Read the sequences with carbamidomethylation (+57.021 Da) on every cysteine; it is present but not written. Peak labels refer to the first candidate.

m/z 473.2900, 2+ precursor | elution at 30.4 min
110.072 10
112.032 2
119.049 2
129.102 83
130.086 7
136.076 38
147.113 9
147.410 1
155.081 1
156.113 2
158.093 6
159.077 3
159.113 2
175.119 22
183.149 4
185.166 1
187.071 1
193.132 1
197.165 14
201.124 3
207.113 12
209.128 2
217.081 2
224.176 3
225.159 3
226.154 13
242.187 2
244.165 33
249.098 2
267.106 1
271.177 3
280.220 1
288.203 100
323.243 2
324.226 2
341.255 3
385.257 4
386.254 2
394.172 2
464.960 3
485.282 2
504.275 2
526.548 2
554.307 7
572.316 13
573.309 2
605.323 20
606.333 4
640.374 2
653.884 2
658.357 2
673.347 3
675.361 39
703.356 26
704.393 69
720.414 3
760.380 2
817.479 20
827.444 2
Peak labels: 175.119 -> y1 +R | 288.203 -> y2 +L | 504.275 -> y4 +TD | 605.323 -> y5 +T | 704.393 -> y6 +V | 817.479 -> y7 +I | 242.187 -> b2 +KI | 341.255 -> b3 +V | 158.093 -> y1-NH3 | 271.177 -> y2-NH3 | 224.176 -> b2-H2O | 225.159 -> b2-NH3 | 323.243 -> b3-H2O | 324.226 -> b3-NH3 | 640.374 -> b6-H2O | 201.124 -> int. VT | 217.081 -> int. TD
Best hit: KIVTTDLR, confident
Precursor mass error: -0.0 ppm | Organism: Homo sapiens | Neutral mass: 944.565 Da

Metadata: The sample originates from Homo sapiens. The proteins had been digested by trypsin. Method used for fragmentation: HCD.